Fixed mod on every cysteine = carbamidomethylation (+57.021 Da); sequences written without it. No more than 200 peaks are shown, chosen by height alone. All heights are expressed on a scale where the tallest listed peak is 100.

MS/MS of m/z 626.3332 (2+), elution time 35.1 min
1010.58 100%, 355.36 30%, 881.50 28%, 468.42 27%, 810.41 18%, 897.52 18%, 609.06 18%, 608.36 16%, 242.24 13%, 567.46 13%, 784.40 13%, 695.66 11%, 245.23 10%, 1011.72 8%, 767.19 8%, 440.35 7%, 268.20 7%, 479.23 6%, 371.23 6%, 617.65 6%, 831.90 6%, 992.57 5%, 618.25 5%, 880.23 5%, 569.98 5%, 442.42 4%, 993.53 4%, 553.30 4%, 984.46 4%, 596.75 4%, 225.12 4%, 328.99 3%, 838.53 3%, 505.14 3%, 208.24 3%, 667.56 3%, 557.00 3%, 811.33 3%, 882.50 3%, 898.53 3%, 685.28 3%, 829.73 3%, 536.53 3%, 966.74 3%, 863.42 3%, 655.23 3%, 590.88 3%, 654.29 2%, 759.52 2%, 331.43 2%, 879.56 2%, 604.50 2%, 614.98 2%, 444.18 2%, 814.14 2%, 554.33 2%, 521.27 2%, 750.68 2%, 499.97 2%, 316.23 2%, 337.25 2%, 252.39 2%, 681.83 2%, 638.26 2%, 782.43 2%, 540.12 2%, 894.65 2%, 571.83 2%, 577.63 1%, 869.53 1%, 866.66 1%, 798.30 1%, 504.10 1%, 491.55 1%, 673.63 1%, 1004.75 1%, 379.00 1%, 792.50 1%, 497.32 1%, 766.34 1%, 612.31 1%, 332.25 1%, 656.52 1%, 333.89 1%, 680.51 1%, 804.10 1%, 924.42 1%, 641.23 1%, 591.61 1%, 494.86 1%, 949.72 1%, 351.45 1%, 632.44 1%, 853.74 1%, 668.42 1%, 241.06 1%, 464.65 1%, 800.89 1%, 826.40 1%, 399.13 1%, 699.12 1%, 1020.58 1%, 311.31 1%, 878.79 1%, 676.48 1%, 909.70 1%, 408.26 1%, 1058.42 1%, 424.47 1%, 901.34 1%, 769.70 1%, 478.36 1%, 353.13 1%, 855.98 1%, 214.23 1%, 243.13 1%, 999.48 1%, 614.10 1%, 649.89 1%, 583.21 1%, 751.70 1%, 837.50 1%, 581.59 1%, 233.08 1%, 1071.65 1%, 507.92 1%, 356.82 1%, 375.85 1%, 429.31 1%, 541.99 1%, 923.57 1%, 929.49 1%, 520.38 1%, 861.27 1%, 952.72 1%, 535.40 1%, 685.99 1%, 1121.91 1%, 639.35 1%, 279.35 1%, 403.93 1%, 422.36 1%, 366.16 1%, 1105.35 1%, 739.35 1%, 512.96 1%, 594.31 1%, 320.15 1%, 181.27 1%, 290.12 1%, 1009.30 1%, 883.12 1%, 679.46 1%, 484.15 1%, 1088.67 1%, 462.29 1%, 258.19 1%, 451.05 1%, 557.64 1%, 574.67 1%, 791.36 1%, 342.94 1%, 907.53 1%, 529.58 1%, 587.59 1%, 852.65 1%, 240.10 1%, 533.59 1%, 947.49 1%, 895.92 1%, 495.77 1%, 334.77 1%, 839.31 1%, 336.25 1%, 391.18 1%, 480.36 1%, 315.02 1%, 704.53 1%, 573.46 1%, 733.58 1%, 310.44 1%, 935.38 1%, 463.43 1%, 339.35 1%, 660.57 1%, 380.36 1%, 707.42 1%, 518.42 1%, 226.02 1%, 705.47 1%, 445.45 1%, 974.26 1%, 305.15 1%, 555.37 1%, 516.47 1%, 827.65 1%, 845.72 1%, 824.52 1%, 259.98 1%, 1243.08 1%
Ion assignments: 268.20 is y2 +SR(+6.02), 355.36 is y3 +S, 468.42 is y4 +L, 567.46 is y5 +V, 695.66 is y6 +Q, 810.41 is y7 +D, 881.50 is y8 +A, 1010.58 is y9 +E, 569.98 is y10++ +Q, 242.24 is b2 +LQ, 371.23 is b3 +E, 442.42 is b4 +A, 685.28 is b6 +DQ, 784.40 is b7 +V, 897.52 is b8 +L, 984.46 is b9 +S, 863.42 is y8-H2O, 992.57 is y9-H2O, 225.12 is b2-NH3, 879.56 is b8-H2O, 811.33 is y7 iso1, 882.50 is y8 iso1, 898.53 is b8 iso1, 1011.72 is y9 iso1
Candidate sequences:
  LQEADQVLSSR(+6.02) [0.99]
PTMs: a heavy SILAC label on R11 | Precursor error: -3.5 ppm | Matched intensity: 54% | Bond coverage: 9 of 10 | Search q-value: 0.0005 | From protein: Golgin subfamily A member 5 (Golga5, Q9QYE6) | Location: 306-316 | Observed mass: 1250.652 Da | Stretches of unproven order: S10-R11

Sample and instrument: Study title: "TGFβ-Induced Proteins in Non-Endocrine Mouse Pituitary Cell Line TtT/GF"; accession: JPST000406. Sampled organism(s): Mus musculus. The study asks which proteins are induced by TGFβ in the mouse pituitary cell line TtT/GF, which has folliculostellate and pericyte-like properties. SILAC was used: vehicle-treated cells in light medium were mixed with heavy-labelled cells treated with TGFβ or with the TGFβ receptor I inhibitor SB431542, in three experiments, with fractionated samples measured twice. Experimental condition: strain: TtT/GF; material: cultured cells; silac mix: vehicle (light) and TGFβ (heavy); fraction: fraction 3. Proteins were cut into peptides with trypsin. Instrument | LTQ Orbitrap. Fragments were measured at unit resolution, so match them within 0.5 m/z.